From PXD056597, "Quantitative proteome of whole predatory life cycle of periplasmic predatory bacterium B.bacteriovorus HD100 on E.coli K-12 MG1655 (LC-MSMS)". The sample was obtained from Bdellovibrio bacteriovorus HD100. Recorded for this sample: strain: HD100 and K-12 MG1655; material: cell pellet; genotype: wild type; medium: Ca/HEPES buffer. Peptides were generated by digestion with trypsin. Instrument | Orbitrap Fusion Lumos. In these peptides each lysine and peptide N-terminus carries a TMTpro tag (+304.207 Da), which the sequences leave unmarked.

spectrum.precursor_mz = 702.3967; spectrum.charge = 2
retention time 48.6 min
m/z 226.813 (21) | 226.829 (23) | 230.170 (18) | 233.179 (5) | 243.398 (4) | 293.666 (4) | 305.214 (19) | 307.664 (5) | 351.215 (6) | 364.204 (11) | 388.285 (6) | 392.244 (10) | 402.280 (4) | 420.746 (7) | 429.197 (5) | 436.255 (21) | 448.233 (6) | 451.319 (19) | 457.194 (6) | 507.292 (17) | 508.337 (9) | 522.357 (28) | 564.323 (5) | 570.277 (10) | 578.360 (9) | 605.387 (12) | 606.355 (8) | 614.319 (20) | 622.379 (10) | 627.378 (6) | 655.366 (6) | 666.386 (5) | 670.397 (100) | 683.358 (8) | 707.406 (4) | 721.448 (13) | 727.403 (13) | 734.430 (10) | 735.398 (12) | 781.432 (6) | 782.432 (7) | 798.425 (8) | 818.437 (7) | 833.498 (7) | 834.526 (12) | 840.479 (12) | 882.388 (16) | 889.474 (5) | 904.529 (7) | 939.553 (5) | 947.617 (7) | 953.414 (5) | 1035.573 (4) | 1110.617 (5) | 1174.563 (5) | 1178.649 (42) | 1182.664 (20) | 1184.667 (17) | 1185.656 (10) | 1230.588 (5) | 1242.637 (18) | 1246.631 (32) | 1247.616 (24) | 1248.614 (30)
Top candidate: MAVEM(+15.99)AK
Probability correct: 0.90
Close rivals: none close
Molecular formula: C48[13C]14H108N10[15N]4O17S2
Calculated monoisotopic mass: 1402.7809 Da
Backbone bonds with an ion: 6 of 6
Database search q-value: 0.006
Source protein: 3-oxoacyl-[acyl-carrier-protein] synthase 2 (fabF, Q6MLJ9)
Taxon: Bdellovibrio bacteriovorus
Measured neutral mass: 1402.779 Da
Order taken from the database: none
Labelled peaks: 305.214 is intact tag; 436.255 is b1; 451.319 is y1; 507.292 is b2; 522.357 is y2; 578.360 is a3; 606.355 is b3; 670.397 is prec-CH4SO++; 707.406 is a4; 734.430 is y4-CH4SO; 735.398 is b4; 798.425 is y4; 818.437 is b5-CH4SO; 833.498 is y5-CH4SO; 889.474 is b6-CH4SO